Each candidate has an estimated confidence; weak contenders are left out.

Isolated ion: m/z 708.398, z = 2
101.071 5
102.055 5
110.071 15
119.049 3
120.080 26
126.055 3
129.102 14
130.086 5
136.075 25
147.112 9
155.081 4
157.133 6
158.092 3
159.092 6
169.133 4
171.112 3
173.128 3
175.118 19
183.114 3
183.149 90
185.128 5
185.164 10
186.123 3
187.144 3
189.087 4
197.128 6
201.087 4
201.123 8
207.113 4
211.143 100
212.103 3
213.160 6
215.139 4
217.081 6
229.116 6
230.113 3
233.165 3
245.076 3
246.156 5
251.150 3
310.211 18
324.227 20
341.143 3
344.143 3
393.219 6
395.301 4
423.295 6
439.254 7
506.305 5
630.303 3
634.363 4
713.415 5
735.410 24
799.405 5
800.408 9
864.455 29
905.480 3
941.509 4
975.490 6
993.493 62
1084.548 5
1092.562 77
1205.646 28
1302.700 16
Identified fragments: 175.118 is y1 +R, 246.156 is y2 +A, 393.219 is y3 +F, 506.305 is y4 +L, 634.363 is y5 +Q, 735.410 is y6 +T, 864.455 is y7 +E, 993.493 is y8 +E, 1092.562 is y9 +V, 1205.646 is y10 +I, 1302.700 is y11 +P, 211.143 is b2 +IP, 324.227 is b3 +I, 423.295 is b4 +V, 158.092 is y1-NH3, 975.490 is y8-H2O, 183.149 is a2, 395.301 is a4, 185.164 is int IV-CO, 201.123 is int VE-CO, 212.103 is int TQ-H2O, 213.160 is int IV, 229.116 is int VE, 230.113 is int TQ, 310.211 is int PIV, 439.254 is int PIVE, 101.071 is Imm-Q, 102.055 is Imm-E, 120.080 is Imm-F
ID: IPIVEETQLFAR (low); or LPIVEETQLFAR (low)
Leucine and isoleucine cannot be told apart here.

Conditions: Proteins were digested with trypsin. Analysis was carried out on Q Exactive. Fragments with a clear isotope pattern were recalculated as singly charged ions.